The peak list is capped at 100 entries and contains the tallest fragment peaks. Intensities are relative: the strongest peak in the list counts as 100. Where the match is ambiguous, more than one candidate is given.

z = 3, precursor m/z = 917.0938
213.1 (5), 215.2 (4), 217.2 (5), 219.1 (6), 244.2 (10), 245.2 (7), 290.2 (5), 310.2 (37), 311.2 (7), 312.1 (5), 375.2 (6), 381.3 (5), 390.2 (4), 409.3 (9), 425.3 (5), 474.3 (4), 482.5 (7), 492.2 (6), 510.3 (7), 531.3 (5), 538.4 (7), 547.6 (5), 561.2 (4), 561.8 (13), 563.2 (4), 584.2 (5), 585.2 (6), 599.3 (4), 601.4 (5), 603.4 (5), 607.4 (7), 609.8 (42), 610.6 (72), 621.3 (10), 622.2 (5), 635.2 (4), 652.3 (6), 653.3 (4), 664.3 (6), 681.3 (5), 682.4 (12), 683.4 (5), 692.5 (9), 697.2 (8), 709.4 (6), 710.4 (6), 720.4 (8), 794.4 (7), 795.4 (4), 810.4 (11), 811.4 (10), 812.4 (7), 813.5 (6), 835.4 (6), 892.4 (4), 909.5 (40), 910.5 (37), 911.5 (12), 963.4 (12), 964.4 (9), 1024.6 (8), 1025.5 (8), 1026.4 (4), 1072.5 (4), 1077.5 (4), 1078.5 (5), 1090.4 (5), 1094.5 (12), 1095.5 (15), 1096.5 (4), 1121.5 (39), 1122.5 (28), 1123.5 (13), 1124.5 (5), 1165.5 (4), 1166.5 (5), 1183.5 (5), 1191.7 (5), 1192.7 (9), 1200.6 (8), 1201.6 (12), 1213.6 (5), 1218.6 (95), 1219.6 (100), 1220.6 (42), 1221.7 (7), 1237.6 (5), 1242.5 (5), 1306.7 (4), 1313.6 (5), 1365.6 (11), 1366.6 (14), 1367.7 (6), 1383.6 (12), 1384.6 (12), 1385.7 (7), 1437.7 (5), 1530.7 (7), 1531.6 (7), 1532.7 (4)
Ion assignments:
310.2	y2
425.3	y3
538.4	y4
652.3	y5
709.4	y6
810.4	y7
909.5	y8
1024.6	y9
1121.5	y10
1218.6	y11
609.8	y11 2+
1365.6	y12
492.2	b4
621.3	b5
720.4	b6
835.4	b7
1095.5	b9
1242.5	b10
1313.6	b11
1384.6	b12
892.4	y8-NH3
1200.6	y11-H2O
1201.6	y11-NH3
409.3	b7-H2O 2+
1077.5	b9-H2O
1078.5	b9-NH3
1366.6	b12-H2O
622.2	b5 isotope
1096.5	b9 isotope
1122.5	y10 isotope
1367.7	b12-H2O isotope
1385.7	b12 isotope
Peptide candidates:
#1 FSKEEVDQ(deam)MFAAFPPDVTGNLDYK (medium)
#2 FSKEEVDQMFAAFPPDVTGN(deam)LDYK (very low)
The peaks do not settle the modification site.
Species: Homo sapiens; Neutral mass: 2748.260 Da

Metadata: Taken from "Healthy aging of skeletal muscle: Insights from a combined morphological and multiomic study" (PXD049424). Sample organism: Homo sapiens. Sample details: material: skeletal muscle biopsy; clinical group: healthy (no neuromuscular disorder); extract: whole tissue protein lysate, tryptic digest. Proteolysis: trypsin. Spectra were acquired by HCD fragmentation; the instrument was Orbitrap Fusion Lumos. Fragment tolerance: 0.5 m/z.